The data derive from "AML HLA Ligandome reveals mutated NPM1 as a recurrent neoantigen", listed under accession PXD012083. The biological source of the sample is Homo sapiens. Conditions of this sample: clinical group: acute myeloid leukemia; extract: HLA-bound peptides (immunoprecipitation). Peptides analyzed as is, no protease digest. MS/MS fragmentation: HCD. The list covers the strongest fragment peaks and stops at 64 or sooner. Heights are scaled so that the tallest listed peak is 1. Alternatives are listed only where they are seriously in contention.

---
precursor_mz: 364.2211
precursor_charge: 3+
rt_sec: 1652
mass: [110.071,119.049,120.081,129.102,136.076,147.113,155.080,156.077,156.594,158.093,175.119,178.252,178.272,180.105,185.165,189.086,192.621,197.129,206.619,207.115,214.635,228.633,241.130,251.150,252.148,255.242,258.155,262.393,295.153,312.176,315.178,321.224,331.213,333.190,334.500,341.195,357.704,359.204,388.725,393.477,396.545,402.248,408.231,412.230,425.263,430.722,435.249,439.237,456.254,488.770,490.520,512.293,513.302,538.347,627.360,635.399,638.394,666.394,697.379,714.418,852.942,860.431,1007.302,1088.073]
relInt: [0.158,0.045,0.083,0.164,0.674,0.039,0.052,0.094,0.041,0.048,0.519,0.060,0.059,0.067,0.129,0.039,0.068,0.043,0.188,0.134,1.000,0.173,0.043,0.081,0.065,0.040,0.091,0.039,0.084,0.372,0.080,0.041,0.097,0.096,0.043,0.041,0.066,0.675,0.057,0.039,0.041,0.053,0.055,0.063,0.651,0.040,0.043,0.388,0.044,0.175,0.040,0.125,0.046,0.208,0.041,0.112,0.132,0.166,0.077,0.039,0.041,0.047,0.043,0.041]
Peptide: TRTPPIIHR (confidence 99%)
Mods: none | Molecular formula: C48H83N17O12 | Theoretical neutral mass: 1089.6407 Da | Mass error: +0.7 ppm | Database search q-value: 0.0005
Annotated peaks:
175.119: y1 +R
312.176: y2 +H
156.594: y2^2
425.263: y3 +I
538.347: y4 +I
635.399: y5 +P
258.155: b2 +TR
359.204: b3 +T
180.105: b3^2
456.254: b4 +P
228.633: b4^2
666.394: b6 +PI
158.093: y1-NH3
295.153: y2-NH3
408.231: y3-NH3
241.130: b2-NH3
341.195: b3-H2O
439.237: b4-NH3
331.213: a3
251.150: internal-IH
110.071: imm(H)